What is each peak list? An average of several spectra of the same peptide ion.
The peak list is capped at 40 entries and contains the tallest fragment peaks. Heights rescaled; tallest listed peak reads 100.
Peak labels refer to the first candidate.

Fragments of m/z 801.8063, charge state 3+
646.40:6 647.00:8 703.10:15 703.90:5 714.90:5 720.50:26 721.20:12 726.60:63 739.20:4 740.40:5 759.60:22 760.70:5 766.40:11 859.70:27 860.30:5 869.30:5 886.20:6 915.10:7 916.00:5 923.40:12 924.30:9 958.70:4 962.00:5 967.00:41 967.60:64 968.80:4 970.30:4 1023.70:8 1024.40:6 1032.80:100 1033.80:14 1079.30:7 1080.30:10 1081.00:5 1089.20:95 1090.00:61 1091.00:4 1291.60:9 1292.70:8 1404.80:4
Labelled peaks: 646.40 is y(12) 2+ | 703.10 is y(13) 2+ | 726.60 is y(20) 3+ | 759.60 is y(14) 2+ | 859.70 is y(16) 2+ | 923.40 is y(17) 2+ | 967.00 is y(18) 2+ | 1023.70 is y(19)-H2O 2+ | 1032.80 is y(19) 2+ | 1080.30 is y(20)-H2O 2+ | 1089.20 is y(20) 2+ | 1291.60 is y(12) | 1292.70 is y(12) 13C | 1404.80 is y(13)
Rank 1: IIIMSQEAILPAASLLLQHLTK (strong, 90%)
PTMs: none | Protein: Importin-alpha re-exporter (kap109, O13671) | Position in protein: 573-594 | Species: Schizosaccharomyces pombe | Order not fixed by the main ion series: E7-A8, P11-K22

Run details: This sample is of Schizosaccharomyces pombe origin. The peptide ions were fragmented by CID. Fragment masses are of low resolution, good to about 0.5 m/z.